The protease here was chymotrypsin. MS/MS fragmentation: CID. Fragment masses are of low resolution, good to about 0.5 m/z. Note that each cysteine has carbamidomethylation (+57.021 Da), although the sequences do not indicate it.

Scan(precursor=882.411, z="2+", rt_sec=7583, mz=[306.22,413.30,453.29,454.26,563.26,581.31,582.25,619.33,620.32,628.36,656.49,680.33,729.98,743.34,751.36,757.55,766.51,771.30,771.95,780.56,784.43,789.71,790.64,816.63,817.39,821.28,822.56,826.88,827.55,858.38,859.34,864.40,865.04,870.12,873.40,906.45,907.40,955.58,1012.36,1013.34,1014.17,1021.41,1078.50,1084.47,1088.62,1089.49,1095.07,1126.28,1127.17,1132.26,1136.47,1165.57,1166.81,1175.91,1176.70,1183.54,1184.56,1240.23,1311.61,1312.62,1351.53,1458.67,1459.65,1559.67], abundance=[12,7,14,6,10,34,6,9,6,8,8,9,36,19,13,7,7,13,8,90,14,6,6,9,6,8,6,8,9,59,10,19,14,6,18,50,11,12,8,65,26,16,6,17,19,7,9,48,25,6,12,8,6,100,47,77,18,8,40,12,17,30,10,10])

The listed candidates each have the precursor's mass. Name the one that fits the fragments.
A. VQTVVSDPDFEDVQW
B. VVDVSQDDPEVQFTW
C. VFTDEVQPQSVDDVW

Answer: B, VVDVSQDDPEVQFTW. A count of matched b and y ions gives 3 for A, 18 for B and 1 for C.

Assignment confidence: confident, 99%
Peak assignments: y2 (306.22), b4 (413.30), y3 (453.29), y3 13C (454.26), y4-H2O (563.26), y4 (581.31), y4 13C (582.25), b6 (628.36), y5 (680.33), b7 (743.34), b8 (858.38), b8 13C (859.34), prec-H2O^2+ (873.40), y7 (906.45), y7 13C (907.40), b9 (955.58), y8 (1021.41), b10 (1084.47), y9 (1136.47), b11-H2O (1165.57), b11 (1183.54), b11 13C (1184.56), b12 (1311.61), b12 13C (1312.62), y11 (1351.53), b13 (1458.67), b13 13C (1459.65), b14 (1559.67)